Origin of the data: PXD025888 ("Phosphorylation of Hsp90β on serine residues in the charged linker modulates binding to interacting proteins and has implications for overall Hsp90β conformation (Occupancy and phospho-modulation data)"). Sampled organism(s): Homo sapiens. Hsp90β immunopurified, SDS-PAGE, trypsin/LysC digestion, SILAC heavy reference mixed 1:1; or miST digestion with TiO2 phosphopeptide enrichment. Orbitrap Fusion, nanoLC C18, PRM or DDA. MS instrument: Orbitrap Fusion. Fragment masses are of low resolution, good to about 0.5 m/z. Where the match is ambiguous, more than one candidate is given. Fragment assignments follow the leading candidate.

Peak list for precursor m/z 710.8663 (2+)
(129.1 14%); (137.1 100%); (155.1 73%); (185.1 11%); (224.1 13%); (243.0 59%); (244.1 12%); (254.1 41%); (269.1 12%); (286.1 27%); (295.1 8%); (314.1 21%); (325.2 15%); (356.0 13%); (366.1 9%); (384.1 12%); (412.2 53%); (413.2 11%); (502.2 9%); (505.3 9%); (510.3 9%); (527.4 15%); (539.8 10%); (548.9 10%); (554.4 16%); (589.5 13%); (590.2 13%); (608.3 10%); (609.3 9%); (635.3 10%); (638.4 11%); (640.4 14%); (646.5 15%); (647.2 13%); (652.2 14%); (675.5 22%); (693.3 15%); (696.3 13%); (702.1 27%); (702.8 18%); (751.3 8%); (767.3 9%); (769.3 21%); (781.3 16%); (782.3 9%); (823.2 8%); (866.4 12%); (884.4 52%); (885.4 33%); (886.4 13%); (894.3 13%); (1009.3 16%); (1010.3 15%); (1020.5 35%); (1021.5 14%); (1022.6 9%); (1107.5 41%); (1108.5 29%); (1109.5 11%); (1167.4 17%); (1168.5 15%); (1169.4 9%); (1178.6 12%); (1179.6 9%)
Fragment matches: y1 155.1, y2 254.1, y3 325.2, y4 412.2, y6 640.4, y7 769.3, y8 884.4, y9 1020.5, y10 1107.5, y10++ 554.4, y11 1178.6, y13++ 675.5, b2 129.1, b3 243.0, b4 314.1, b7 652.2, b8 781.3, b9 894.3, b10 1009.3, b10++ 505.3, b11++ 548.9, b12 1167.4, y1-H2O 137.1, b5-NH3 384.1, b7-NH3 635.3, a4 286.1, y8-H2O or a9 866.4, parent-H2O++ 702.1, y4 isotope 413.2, b8 isotope 782.3, y8 isotope 885.4, y9 isotope 1021.5, y10 isotope 1108.5, b12 isotope 1168.5, y11 isotope 1179.6
First choice: AGNASK(+8.01)DEIDSAVK(+8.01), confident, 99%
Modified residues: a heavy SILAC label on K6 and a heavy SILAC label on K14 | Monoisotopic mass: 1419.7176 Da | Bond coverage: 13 of 13 | Organism: Homo sapiens | Precursor neutral mass: 1419.718 Da